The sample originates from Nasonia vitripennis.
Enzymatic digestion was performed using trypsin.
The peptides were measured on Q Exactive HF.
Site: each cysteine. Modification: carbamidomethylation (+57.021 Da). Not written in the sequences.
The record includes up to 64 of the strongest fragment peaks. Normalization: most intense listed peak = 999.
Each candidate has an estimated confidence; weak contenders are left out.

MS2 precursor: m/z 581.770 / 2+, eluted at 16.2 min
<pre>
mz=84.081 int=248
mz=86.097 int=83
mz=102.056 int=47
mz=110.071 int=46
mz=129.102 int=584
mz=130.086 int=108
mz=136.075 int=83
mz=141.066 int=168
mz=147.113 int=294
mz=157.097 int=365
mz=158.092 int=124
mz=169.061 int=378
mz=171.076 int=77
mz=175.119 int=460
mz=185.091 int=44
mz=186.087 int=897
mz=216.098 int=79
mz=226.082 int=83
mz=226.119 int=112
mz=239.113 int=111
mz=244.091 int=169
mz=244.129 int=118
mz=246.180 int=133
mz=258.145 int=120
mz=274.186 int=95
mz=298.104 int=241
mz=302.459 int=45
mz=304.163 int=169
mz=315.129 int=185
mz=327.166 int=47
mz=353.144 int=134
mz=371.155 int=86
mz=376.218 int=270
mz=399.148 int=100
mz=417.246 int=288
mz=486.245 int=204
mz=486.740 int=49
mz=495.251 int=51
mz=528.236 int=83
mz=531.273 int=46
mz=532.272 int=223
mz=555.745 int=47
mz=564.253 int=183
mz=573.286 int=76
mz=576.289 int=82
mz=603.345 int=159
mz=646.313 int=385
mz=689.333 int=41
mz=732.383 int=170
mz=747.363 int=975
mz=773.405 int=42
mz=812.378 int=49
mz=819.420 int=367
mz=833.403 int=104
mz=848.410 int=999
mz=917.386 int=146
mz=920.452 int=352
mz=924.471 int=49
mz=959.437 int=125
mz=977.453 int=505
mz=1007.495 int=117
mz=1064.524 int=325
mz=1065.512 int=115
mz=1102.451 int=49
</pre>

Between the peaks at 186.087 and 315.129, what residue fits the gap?
Gap: 129.042 | Match: glutamate (E) | Residue mass: 129.043

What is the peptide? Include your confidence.
ANETTNDIER
Conf.: secure

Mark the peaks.
848.410 y7; 747.363 y6; 186.087 b2; 977.453 y8; 175.119 y1; 646.313 y5; 169.061 b2-NH3; 417.246 y3; 298.104 b3-NH3; 532.272 y4; 315.129 b3; 304.163 y2; 244.091 int(NE); 959.437 y8-H2O; 158.092 a2; 399.148 b4-NH3; 86.097 immonium L/I; 226.082 int(NE-H2O); 216.098 int(TN); 102.056 immonium E